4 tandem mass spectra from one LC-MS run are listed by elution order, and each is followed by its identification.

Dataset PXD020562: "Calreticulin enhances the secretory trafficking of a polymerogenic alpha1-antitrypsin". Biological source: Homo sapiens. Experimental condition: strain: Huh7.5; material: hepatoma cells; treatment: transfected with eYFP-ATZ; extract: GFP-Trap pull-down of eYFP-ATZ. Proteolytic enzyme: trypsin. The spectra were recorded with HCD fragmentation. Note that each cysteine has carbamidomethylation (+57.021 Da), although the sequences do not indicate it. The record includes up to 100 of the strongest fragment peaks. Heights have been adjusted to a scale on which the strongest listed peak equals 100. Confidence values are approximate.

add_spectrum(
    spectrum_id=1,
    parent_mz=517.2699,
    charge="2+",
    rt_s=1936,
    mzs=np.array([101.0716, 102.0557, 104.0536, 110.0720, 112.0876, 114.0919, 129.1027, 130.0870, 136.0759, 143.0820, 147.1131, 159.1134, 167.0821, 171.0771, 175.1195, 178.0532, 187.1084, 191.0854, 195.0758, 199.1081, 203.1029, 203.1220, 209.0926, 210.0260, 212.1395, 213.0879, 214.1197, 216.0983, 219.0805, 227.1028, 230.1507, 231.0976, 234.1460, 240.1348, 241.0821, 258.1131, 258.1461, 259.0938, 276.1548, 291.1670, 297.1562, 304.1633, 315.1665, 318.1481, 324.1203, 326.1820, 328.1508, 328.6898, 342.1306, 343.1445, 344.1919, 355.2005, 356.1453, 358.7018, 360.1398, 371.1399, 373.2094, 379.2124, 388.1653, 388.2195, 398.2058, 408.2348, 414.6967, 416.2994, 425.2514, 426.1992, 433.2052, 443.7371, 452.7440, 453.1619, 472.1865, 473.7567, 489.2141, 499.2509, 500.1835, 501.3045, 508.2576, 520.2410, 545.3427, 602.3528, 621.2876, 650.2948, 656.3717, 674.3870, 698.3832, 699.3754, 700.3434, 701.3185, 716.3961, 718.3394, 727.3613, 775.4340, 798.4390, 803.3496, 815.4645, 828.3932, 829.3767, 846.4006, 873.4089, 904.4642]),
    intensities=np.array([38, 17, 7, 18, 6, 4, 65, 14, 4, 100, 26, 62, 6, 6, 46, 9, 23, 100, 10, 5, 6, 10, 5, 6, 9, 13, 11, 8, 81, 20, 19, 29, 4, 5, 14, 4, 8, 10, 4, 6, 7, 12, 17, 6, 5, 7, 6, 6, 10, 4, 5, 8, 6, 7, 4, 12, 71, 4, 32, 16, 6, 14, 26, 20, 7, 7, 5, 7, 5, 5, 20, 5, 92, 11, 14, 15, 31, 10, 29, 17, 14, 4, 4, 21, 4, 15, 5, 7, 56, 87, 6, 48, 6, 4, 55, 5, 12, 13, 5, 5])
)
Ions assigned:
| m/z | ion |
|---|---|
| 191.0854 | a2 |
| 219.0805 | b2 |
| 373.2094 | y3 |
| 129.1027 | y1-H2O |
| 716.3961 | y6 |
| 815.4645 | y7 |
| 147.1131 | y1 |
| 602.3528 | y5 |
| 102.0557 | immonium E |
| 699.3754 | y6-NH3 |
| 501.3045 | y4 |
| 130.0870 | y1-NH3 |
| 408.2348 | y7 2+ |
| 355.2005 | y3-H2O |
| 258.1461 | y2-H2O |
| 358.7018 | y6 2+ |
| 326.1820 | int(NTK-H2O) |
| 104.0536 | immonium M |
| 798.4390 | y7-NH3 |
| 318.1481 | b3 |
| 344.1919 | int(NTK) |
| 473.7567 | y8 2+ |
| 276.1548 | y2 |
| 698.3832 | y6-H2O |
Top candidate: SMVNTKPEK (confident, 99%)
Modifications: none
Matched intensity: 34%
Likely co-fragmented peptide: SVQPTSEER, 2+, precursor 516.75. Ions: y1 175.1195, b2 187.1084, y2 304.1633, b3 315.1665, y3 433.2052, y4 520.2410, y5 621.2876, y6 718.3394, y7 846.4006

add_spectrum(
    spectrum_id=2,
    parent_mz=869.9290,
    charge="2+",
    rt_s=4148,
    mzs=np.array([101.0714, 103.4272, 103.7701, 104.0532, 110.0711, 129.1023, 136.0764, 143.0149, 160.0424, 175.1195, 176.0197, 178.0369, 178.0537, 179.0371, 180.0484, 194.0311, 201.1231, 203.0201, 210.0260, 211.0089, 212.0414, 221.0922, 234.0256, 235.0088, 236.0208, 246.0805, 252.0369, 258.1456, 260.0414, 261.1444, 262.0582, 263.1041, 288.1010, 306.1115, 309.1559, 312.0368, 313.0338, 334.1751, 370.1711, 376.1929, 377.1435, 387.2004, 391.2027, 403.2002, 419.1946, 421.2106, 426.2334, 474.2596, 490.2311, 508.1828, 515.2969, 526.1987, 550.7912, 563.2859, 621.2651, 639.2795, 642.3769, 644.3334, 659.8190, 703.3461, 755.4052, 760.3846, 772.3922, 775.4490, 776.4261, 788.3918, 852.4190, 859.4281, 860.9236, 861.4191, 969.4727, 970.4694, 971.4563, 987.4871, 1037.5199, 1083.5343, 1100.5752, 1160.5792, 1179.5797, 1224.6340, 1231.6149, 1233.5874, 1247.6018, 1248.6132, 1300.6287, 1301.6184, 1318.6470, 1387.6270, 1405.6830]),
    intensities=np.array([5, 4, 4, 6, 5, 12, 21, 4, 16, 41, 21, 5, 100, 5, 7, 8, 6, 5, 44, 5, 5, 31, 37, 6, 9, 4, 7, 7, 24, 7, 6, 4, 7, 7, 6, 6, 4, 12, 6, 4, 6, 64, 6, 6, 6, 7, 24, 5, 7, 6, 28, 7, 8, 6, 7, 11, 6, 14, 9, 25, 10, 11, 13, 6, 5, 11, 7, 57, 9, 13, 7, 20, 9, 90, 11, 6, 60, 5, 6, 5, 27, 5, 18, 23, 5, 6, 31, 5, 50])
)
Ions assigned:
| m/z | ion |
|---|---|
| 987.4871 | y8 |
| 387.2004 | y3 |
| 1100.5752 | y9 |
| 859.4281 | y7 |
| 1405.6830 | y12 |
| 175.1195 | y1 |
| 1318.6470 | y11 |
| 221.0922 | b2 |
| 515.2969 | y4 |
| 1231.6149 | y10 |
| 703.3461 | y12 2+ |
| 136.0764 | immonium Y |
| 970.4694 | y8-NH3 |
| 644.3334 | y5 |
| 772.3922 | y6 |
| 861.4191 | precursor-NH3 2+ |
| 334.1751 | b3 |
| 639.2795 | b6 |
| 788.3918 | y14 2+ |
| 860.9236 | precursor-H2O 2+ |
| 659.8190 | y11 2+ |
| 550.7912 | y9 2+ |
| 306.1115 | int(SSM) |
| 421.2106 | b4 |
| 490.2311 | b5-H2O |
| 969.4727 | y8-H2O |
| 288.1010 | int(SSM-H2O) |
| 621.2651 | b6-H2O |
| 258.1456 | int(EK) |
| 403.2002 | b4-H2O |
| 1301.6184 | y11-NH3 |
| 419.1946 | int(ISSM) |
| 104.0532 | immonium M |
| 1083.5343 | y9-NH3 |
| 201.1231 | int(IS) |
| 370.1711 | y3-NH3 |
| 101.0714 | immonium Q |
| 1300.6287 | y11-H2O |
Top candidate: YGISSMIQSQEKPDR (confident, 99%)
Modifications: none
Matched intensity: 57%

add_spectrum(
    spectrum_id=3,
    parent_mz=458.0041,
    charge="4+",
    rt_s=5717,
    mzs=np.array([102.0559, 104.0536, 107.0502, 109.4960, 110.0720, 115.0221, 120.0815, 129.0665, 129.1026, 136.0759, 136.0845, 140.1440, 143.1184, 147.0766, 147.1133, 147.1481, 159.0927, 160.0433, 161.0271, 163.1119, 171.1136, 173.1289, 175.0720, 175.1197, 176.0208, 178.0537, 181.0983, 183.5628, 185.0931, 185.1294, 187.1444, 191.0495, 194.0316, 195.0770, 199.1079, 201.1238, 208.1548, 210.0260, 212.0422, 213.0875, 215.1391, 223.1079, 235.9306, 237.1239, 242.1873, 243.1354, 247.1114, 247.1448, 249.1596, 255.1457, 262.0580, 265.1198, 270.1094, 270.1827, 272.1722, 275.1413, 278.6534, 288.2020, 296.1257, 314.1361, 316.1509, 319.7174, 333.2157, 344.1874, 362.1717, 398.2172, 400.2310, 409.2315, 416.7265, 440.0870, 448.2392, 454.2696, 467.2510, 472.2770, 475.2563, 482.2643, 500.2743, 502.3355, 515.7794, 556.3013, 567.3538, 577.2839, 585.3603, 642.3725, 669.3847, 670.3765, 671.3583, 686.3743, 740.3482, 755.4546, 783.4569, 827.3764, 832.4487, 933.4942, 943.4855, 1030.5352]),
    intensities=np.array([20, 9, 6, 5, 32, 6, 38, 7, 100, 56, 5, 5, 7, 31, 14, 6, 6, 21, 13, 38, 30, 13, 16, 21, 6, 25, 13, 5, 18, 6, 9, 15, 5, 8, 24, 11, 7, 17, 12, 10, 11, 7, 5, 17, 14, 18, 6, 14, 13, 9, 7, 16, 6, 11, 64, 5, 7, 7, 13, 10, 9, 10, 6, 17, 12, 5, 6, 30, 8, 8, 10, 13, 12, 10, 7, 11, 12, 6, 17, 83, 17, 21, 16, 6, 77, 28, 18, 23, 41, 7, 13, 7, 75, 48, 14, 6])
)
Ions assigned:
| m/z | ion |
|---|---|
| 556.3013 | y4 |
| 669.3847 | y5 |
| 832.4487 | y6 |
| 272.1722 | y2 |
| 136.0759 | immonium Y |
| 933.4942 | y7 |
| 120.0815 | immonium F |
| 110.0720 | immonium H |
| 409.2315 | y3 |
| 175.1197 | y1 |
| 102.0559 | immonium E |
| 515.7794 | y8 2+ |
| 567.3538 | b5-H2O |
| 344.1874 | y8 3+ |
| 585.3603 | b5 |
| 242.1873 | b2 |
| 296.1257 | int(DPT-H2O) |
| 467.2510 | y7 2+ |
| 362.1717 | int(PTY) |
| 472.2770 | int(KLET) |
| 314.1361 | int(DPT) |
| 316.1509 | int(TVD) |
| 255.1457 | y2-NH3 |
| 416.7265 | y6 2+ |
| 278.6534 | y4 2+ |
| 475.2563 | int(PTYI) |
| 400.2310 | b7 2+ |
| 398.2172 | int(IFH) |
Top candidate: IKLETVDPTYIFHPR (confident, 99%)
Modifications: none
Matched intensity: 44%

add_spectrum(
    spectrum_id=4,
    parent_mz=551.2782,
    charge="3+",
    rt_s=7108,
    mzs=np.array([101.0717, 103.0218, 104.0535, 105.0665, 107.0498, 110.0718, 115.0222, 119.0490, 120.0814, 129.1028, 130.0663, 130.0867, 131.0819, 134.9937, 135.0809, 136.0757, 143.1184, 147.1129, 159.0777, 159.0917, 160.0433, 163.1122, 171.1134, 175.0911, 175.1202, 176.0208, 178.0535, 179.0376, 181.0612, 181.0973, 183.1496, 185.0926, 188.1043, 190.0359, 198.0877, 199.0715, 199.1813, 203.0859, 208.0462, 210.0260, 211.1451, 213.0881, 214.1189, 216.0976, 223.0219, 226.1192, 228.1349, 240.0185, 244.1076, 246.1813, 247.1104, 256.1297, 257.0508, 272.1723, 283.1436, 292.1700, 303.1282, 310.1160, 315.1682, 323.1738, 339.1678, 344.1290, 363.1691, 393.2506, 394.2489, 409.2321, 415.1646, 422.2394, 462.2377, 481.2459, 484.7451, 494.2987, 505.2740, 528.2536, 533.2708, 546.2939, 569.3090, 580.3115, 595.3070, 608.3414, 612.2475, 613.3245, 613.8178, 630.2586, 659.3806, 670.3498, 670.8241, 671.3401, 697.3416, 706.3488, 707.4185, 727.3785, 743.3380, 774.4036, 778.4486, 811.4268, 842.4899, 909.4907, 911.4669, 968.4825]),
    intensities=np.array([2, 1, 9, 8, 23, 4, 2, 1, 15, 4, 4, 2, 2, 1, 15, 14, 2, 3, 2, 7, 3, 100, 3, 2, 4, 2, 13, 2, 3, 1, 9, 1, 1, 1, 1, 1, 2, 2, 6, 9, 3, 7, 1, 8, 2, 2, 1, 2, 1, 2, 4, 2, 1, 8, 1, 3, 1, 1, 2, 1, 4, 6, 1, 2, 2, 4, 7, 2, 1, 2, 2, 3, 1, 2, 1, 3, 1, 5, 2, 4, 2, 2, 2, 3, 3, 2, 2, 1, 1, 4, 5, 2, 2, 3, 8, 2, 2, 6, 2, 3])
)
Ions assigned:
| m/z | ion |
|---|---|
| 120.0814 | immonium F |
| 104.0535 | immonium M |
| 778.4486 | y7 |
| 216.0976 | b2 |
| 909.4907 | y8 |
| 707.4185 | y6 |
| 608.3414 | y5 |
| 129.1028 | y1-H2O |
| 147.1129 | y1 |
| 630.2586 | b6 |
| 494.2987 | y4 |
| 612.2475 | b6-H2O |
| 130.0867 | y1-NH3 |
| 101.0717 | immonium Q |
| 246.1813 | y2 |
| 393.2506 | y3 |
| 743.3380 | b7 |
| 670.3498 | y12 2+ |
| 188.1043 | a2 |
| 199.0715 | b2-NH3 |
| 198.0877 | b2-H2O |
Top candidate: SQPDMAIMAVNTFVK (confident, 99%)
Modifications: none
Matched intensity: 19%